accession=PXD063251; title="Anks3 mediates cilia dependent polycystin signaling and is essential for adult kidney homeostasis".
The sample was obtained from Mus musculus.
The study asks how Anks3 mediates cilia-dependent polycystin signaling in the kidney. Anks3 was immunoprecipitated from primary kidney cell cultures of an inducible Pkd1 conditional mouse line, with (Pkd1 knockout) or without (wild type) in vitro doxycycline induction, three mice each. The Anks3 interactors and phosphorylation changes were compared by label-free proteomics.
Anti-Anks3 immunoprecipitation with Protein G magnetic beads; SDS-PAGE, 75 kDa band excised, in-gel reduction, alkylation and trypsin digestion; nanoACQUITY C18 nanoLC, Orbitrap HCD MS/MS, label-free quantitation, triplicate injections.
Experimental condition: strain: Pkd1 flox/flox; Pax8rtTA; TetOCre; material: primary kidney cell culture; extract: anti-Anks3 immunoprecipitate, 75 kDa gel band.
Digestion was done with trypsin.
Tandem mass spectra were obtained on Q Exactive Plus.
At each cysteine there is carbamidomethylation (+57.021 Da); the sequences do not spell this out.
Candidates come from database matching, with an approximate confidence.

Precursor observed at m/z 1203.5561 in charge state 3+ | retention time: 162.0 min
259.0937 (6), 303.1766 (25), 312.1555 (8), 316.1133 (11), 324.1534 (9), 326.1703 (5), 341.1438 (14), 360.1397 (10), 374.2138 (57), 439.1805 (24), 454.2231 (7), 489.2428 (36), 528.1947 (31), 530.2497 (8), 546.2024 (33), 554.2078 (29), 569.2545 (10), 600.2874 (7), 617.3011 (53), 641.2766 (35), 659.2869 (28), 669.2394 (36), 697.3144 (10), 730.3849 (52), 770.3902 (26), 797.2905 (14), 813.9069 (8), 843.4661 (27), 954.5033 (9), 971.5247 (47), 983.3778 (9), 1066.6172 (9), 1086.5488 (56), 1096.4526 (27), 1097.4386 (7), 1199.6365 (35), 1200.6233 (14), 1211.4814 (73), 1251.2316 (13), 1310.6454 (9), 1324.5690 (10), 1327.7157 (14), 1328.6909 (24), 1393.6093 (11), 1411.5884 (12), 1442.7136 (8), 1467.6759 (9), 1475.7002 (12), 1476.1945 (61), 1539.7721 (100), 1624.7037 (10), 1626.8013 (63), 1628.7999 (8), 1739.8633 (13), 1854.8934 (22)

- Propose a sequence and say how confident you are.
  TEEADLPPEDDDQWLDLSPDQLDQLLQDAAGR
Reliability: 0.99
Alternative assignments: none

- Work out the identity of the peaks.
  y3	303.1766
y4	374.2138
y5	489.2428
y6	617.3011
y7	730.3849
y8	843.4661
y9	971.5247
y10	1086.5488
y11	1199.6365
y13	1442.7136
y14	1539.7721
y14++	770.3902
y15	1626.8013
y15++	813.9069
b3	360.1397
b5	546.2024
b6	659.2869
y9-NH3	954.5033
b5-H2O	528.1947
b6-H2O	641.2766
int(EE)	259.0937
int(EAD)	316.1133
int(PPE)	324.1534
int(DLP)	326.1703
int(PDQ)	341.1438
int(PPED)	439.1805
int(PPEDD)	554.2078
int(PDQLD)	569.2545
int(PPEDDD)	669.2394
int(PDQLDQ)	697.3144

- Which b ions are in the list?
  b3, b5 and b6.

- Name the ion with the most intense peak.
  The peak at m/z 1539.7721 is assigned to y14, which represents the last 14 residues (PDQLDQLLQDAAGR), charge 1+.